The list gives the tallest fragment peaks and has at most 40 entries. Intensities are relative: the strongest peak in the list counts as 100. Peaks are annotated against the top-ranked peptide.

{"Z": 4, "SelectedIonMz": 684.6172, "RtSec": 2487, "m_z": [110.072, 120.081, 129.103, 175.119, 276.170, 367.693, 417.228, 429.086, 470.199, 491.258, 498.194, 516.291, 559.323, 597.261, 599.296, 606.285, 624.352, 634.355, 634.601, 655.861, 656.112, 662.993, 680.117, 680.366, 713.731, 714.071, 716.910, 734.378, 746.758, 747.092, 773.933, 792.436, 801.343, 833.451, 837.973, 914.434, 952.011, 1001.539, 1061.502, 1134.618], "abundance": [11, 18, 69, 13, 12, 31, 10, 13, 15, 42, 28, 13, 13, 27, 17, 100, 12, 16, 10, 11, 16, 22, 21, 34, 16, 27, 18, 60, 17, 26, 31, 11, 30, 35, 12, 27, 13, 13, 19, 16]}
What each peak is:
imm. H: 110.072
imm. F: 120.081
y1: 175.119
internal-FK: 276.170
y7^2: 367.693
y8^2: 417.228
a5: 470.199
y5: 491.258
b5: 498.194
y15^3: 516.291
b6: 597.261
y6: 606.285
y12^2: 624.352
y25^4: 655.861
y25^4 iso1: 656.112
precursor-18^4: 680.117
precursor-17^4: 680.366
y20^3: 713.731
y20^3 iso1: 714.071
y14^2: 716.910
y7: 734.378
y21^3: 746.758
y21^3 iso1: 747.092
y15^2: 773.933
y22^3: 792.436
b8: 801.343
y8: 833.451
y16^2: 837.973
b9: 914.434
b18^2: 952.011
b19^2: 1001.539
b10: 1061.502
y11: 1134.618
Leading candidate: DSTGHVGFIFKNGKITSIVKDSSAAR, probability 0.99
Calculated mass: 2734.4402 Da
Error: -0.2 ppm
Intensity explained: 83%
Cleavages seen: 16 of 25
From protein: Syntenin-1 (SDCBP, O00560)
Measured neutral mass: 2734.440 Da
Order taken from the database: S2-G4, G7-F8, G13-K14, T16-I18, S22-A25

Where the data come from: Sample origin: Homo sapiens. Peptides were generated by digestion with trypsin. Fragmentation method: HCD.